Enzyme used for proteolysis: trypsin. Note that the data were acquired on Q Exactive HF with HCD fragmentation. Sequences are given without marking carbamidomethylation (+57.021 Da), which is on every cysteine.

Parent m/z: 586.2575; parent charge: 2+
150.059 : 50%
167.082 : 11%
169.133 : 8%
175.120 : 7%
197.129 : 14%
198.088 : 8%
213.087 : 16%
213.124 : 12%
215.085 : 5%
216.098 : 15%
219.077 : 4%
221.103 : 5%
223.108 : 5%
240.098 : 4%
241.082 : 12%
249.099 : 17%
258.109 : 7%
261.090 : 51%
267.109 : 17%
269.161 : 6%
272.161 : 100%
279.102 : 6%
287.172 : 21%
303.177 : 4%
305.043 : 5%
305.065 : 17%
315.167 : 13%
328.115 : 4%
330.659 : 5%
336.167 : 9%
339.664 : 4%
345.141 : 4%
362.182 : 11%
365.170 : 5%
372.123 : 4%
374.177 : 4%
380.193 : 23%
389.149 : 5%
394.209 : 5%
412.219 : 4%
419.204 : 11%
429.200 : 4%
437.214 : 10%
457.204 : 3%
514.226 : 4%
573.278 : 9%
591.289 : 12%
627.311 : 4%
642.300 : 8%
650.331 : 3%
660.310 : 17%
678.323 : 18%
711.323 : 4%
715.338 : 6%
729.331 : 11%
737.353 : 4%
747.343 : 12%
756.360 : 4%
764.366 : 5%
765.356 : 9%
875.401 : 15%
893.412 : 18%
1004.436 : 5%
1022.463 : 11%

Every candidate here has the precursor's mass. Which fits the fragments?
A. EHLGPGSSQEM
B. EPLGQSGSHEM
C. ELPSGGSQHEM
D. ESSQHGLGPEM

A = EHLGPGSSQEM.

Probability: 99%
What each peak is: y2-H2O = 261.090 | y1 = 150.059 | b3 = 380.193 | b7 = 678.323 | b9 = 893.412 | b2 = 267.109 | b7-H2O = 660.310 | b2-H2O = 249.099 | b9-H2O = 875.401 | int. SQ = 216.098 | b8-H2O = 747.343 | b6 = 591.289 | b4-H2O = 419.204 | b10 = 1022.463 | b3-H2O = 362.182 | b4 = 437.214 | b6-H2O = 573.278 | b8 = 765.356 | int. SQ-H2O = 198.088 | int. QE = 258.109 | y2 = 279.102 | b10-H2O = 1004.436 | y3-H2O = 389.149 | b7-H2O++ = 330.659 | int. QE-H2O = 240.098 | int. SQE = 345.141 | b8-H2O++ = 374.177 | b7++ = 339.664 | int. PGSSQ = 457.204 | a7 = 650.331